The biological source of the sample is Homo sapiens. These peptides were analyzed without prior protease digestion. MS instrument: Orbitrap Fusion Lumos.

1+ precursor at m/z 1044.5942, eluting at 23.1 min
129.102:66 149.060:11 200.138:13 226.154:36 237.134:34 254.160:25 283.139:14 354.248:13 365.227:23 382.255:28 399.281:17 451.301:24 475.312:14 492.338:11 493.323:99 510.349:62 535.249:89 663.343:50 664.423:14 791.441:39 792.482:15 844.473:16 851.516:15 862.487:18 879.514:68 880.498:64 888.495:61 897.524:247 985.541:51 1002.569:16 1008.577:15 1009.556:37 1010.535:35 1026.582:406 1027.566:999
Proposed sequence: RPKKPGQSF [99%]
Elemental formula: C47H77N15O12; Calculated monoisotopic mass: 1043.5876 Da; Explained intensity: 76%; Cleavages seen: 7 of 8; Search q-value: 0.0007; Source protein: U2 snRNP-associated SURP motif-containing protein (U2SURP, O15042); Residues: 863-871
Ion assignments: precursor-17 1027.566 | precursor-18 1026.582 | b4-17 493.323 | y5 535.249 | b8 879.514 | b4 510.349 | y8 888.495 | y6 663.343 | y7 791.441 | internal PK 226.154 | b3 382.255 | b2 254.160 | internal PKKP 451.301 | b8-17 862.487 | a8 851.516 | b7 792.482 | b6 664.423 | internal PGQ 283.139 | internal PKK 354.248 | b4-18 492.338